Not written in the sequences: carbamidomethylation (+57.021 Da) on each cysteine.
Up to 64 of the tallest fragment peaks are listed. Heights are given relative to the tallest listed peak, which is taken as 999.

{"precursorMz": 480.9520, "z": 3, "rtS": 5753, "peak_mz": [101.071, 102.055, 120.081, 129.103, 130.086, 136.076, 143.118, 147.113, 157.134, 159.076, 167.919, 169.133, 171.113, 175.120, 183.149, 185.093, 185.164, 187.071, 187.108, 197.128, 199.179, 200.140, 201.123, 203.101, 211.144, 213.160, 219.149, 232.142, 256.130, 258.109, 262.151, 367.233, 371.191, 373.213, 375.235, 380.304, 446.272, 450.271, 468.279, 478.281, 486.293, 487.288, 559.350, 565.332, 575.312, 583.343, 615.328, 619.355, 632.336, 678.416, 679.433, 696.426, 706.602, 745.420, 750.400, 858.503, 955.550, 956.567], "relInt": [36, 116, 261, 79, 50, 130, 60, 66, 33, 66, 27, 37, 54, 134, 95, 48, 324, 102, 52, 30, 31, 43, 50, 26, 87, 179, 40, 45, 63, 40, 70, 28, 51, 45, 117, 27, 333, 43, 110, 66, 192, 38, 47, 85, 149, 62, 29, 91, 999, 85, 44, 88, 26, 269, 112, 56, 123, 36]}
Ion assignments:
175.120  y1 +R
262.151  y2 +S
375.235  y3 +I
446.272  y4 +A
575.312  y5 +E
632.336  y6 +G
745.420  y7 +I
373.213  y7^2+
858.503  y8 +L
955.550  y9 +P
478.281  y9^2+
213.160  b2 +IV
486.293  b5 +TTA
583.343  b6 +P
696.426  b7 +L
468.279  b5-H2O
565.332  b6-H2O
678.416  b7-H2O
185.164  a2
143.118  internal-IG-CO
159.076  internal-GE-CO
171.113  internal-IG
183.149  internal-PL-CO
185.093  internal-TT-H2O
187.071  internal-GE
201.123  internal-VT
203.101  internal-TT
211.144  internal-PL
258.109  internal-GEA
371.191  internal-TTAP
102.055  immonium E
Potential peptides:
- IVTTAPLIGEAISR - 0.99
Modified residues: none
Elemental formula: C64H113N17O20
Monoisotopic mass: 1439.8348 Da
Bonds covered: 10 of 13
Precursor neutral mass: 1439.834 Da

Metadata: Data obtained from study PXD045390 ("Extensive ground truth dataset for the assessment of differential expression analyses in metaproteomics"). enzyme=trypsin. The fragmentation method was HCD, and the measurements were made on Orbitrap Exploris 480.